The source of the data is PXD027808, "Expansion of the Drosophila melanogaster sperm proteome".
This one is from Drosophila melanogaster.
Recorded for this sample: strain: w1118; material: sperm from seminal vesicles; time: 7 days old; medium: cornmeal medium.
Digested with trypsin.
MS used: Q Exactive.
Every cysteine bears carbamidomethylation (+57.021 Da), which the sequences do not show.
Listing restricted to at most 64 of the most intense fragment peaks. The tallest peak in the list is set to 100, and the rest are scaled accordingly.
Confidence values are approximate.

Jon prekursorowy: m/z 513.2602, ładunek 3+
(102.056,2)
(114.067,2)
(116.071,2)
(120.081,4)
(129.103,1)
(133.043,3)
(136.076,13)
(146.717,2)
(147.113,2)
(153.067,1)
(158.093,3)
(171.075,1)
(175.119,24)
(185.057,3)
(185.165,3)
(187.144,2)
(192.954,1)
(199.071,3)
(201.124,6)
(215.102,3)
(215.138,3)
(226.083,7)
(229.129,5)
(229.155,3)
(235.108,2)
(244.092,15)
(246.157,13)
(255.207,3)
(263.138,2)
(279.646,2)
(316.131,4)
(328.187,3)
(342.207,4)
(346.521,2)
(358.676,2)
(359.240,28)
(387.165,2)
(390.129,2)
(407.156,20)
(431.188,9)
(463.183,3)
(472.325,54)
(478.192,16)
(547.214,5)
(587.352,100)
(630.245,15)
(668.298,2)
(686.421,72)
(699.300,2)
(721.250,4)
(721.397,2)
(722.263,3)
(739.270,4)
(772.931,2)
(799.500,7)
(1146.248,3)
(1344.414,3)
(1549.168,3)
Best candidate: NEYACTLVDIIAR (99%)
PTMs: only the fixed ones
Elemental formula: C66H108N18O22S
Monoisotopic mass: 1536.7606 Da
Bonds covered: 10 of 12
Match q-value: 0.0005
Residues whose order the peaks leave open: N1-E2, C5-T6
Fragment annotation: 587.352: y(5) | 686.421: y(6) | 472.325: y(4) | 359.240: y(3) | 175.119: y(1) | 407.156: b(3) | 478.192: b(4) | 244.092: b(2) | 136.076: immonium Y | 246.157: y(2) | 226.083: b(2)-H2O | 799.500: y(7) | 229.129: y(2)-NH3 | 739.270: b(6) | 215.138: internal TL | 328.187: internal LVD | 133.043: immonium C(cam) | 158.093: y(1)-NH3 | 215.102: internal VD | 235.108: internal YA | 187.144: internal TL-CO | 102.056: immonium E | 390.129: b(3)-NH3